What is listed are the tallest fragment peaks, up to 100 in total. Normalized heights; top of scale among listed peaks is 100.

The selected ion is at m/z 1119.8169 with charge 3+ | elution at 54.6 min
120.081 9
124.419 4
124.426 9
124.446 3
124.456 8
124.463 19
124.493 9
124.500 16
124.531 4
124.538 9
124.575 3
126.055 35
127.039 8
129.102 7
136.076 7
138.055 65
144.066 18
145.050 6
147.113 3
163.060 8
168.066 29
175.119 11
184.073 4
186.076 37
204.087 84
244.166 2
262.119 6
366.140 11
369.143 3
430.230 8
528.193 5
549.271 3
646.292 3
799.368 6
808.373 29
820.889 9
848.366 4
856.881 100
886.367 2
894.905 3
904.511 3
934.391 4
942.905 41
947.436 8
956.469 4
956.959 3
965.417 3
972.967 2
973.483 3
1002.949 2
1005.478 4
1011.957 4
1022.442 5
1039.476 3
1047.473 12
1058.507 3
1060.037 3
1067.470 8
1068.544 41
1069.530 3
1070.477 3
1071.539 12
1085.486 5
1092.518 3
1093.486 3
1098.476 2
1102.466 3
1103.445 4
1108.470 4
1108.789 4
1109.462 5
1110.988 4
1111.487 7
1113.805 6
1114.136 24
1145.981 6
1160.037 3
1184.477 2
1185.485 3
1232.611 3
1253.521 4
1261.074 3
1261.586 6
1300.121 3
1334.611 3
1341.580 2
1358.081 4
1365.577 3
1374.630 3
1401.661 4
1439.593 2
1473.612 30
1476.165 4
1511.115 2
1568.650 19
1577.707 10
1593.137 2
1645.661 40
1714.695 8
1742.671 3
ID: FNNSYGGGGGRPYNRN[+0.9840]GDGYGSSGGGGGGGGGGNYR
Assignment confidence: 90%
Error: +9.7 ppm
Explained intensity: 32%
Bond coverage: 9 of 35
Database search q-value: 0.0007
From protein: RRM domain-containing protein (733137, A0A8R2G9Y2)
Protein positions: 110-145
Peak annotations: 120.081 is imm. F, 136.076 is imm. Y, 175.119 is y1, 262.119 is b2, 646.292 is PYNRN[+0.9840] internal, 799.368 is b15++, 848.366 is b16-NH3++, 856.881 is b16++, 934.391 is b18-NH3++, 942.905 is b18++, 965.417 is y12, 1022.442 is y13, 1039.476 is a11, 1067.470 is b11, 1113.805 is parent-H2O+++, 1114.136 is parent-NH3+++, 1145.981 is y25++, 1253.521 is y16, 1358.081 is y31-NH3++, 1439.593 is y32-NH3++, 1473.612 is y18, 1645.661 is y20, 1742.671 is y21-H2O

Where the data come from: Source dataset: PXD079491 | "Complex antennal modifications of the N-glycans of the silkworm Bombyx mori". The sample under study is from Bombyx mori. Proteins were proteolysed with trypsin. Acquired on Q Exactive HF with HCD.